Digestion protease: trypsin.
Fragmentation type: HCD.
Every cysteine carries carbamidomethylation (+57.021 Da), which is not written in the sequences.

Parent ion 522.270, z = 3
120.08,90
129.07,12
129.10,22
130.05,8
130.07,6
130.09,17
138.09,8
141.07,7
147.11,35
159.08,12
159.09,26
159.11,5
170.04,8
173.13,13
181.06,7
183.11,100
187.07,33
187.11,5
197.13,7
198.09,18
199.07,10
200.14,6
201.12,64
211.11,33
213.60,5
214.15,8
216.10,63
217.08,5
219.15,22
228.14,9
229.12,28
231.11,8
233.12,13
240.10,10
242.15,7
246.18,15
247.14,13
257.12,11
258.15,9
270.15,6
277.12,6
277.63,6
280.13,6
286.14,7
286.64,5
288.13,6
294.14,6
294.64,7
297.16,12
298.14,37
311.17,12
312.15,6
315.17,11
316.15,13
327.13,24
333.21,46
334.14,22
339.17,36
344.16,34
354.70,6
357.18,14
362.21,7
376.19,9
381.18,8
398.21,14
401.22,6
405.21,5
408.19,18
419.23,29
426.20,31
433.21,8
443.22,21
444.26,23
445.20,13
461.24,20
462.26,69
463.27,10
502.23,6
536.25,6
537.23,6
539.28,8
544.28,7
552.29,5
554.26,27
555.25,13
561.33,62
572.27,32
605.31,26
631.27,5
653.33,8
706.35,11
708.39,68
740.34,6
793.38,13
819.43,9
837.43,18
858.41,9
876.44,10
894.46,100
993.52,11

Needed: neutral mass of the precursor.
Taking the proton mass 1.00728 off the m/z and then multiplying by 3 gives 1563.788 Da.

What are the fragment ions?
147.11: y1 +K, 246.18: y2 +V, 333.21: y3 +S, 462.26: y4 +E, 561.33: y5 +V, 708.39: y6 +F, 354.70: y6(2+), 837.43: y7 +E, 419.23: y7(2+), 894.46: y8 +G, 993.52: y9 +V, 229.12: b2 +EV, 316.15: b3 +S, 572.27: b5 +QQ, 129.10: y1-H2O, 130.09: y1-NH3, 819.43: y7-H2O, 876.44: y8-H2O, 552.29: y10-H2O(2+), 211.11: b2-H2O, 298.14: b3-H2O, 426.20: b4-H2O, 554.26: b5-H2O, 653.33: b6-H2O, 201.12: a2, 159.08: internal GE-CO, 159.11: internal VS-CO, 187.07: internal GE, 187.11: internal VS, 198.09: internal SQ-H2O, 199.07: internal ES-H2O, 200.14: internal QV-CO, 216.10: internal SQ, 217.08: internal ES, 219.15: internal FV-CO, 228.14: internal QV, 247.14: internal FV, 257.12: internal QQ, 277.12: internal EF, 286.14: internal VGE, 297.16: internal VSQ-H2O, 315.17: internal VSQ, 334.14: internal GEF, 344.16: internal SQQ, 376.19: internal EFV, 433.21: internal VGEF, 443.22: internal VSQQ, 120.08: imm F

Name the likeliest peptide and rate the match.
EVSQQVGEFVESVK (0.99)
Apparently also in the isolation window: EVQLSLTSTWGSQK (3+, m/z 521.94): 357.18: b3, 362.21: y3, 605.31: y5, 706.35: y6, 793.38: y7